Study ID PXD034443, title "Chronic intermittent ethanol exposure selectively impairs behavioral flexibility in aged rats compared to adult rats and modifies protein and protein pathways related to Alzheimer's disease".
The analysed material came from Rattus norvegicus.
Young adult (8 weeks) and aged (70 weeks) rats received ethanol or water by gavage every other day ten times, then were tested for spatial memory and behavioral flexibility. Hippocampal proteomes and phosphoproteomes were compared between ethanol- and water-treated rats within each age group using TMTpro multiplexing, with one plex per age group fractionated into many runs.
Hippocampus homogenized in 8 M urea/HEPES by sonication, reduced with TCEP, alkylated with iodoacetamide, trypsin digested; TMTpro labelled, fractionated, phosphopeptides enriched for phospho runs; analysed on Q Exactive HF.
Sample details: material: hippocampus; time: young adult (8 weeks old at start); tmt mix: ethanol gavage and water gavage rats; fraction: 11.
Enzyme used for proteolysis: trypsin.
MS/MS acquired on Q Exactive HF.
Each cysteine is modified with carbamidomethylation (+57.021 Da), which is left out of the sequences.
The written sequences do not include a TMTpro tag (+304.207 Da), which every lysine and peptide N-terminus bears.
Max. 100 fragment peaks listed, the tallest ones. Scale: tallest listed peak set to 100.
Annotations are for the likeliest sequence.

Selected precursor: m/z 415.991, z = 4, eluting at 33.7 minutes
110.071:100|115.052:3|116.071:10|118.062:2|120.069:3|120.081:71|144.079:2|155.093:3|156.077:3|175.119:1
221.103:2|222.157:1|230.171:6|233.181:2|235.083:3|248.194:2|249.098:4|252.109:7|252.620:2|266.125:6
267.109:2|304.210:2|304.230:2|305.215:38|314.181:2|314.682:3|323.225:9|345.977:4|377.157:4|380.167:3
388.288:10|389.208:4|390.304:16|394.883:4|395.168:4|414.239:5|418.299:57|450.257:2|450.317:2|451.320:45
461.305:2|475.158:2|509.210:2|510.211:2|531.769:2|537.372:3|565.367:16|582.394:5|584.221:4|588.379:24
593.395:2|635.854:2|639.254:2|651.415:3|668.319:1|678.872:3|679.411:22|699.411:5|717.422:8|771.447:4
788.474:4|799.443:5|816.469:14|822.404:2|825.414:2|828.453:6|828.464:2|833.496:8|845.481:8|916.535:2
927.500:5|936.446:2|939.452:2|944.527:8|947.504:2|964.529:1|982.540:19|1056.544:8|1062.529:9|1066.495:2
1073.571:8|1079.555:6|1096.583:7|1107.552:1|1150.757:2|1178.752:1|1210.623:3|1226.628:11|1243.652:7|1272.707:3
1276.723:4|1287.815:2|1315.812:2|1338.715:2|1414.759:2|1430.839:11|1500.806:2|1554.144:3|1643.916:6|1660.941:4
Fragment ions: 451.320 y1 +K, 588.379 y2 +H, 717.422 y3 +E, 845.481 y4 +Q, 982.540 y5 +H, 1096.583 y6 +N, 1243.652 y7 +F, 418.299 b1 +L, 565.367 b2 +F, 679.411 b3 +N, 816.469 b4 +H, 944.527 b5 +Q, 1073.571 b6 +E, 1210.623 b7 +H, 699.411 y3-H2O, 828.453 y4-NH3, 414.239 y4-H2O++, 964.529 y5-H2O, 1079.555 y6-NH3, 1226.628 y7-NH3, 799.443 b4-NH3, 927.500 b5-NH3, 1056.544 b6-NH3, 390.304 a1, 537.372 a2, 651.415 a3, 788.474 a4, 916.535 a5, 1660.941 p, 249.098 int. EH-H2O, 252.109 int. NH, 266.125 int. HQ, 267.109 int. EH, 377.157 int. HQE-H2O, 380.167 int. NHQ, 395.168 int. HQE, 509.210 int. NHQE, 110.071 imm H, 120.081 imm F, 305.215 whole tag
Proposed peptide: LFNHQEHK - 99%
PTMs: only the fixed ones | Explained intensity: 75% | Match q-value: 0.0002 | Protein match: ADP-ribosylation factor-like protein 5A (Arl5a, P51646) | Organism: Rattus norvegicus | Neutral mass: 1659.935 Da | Order taken from the database: none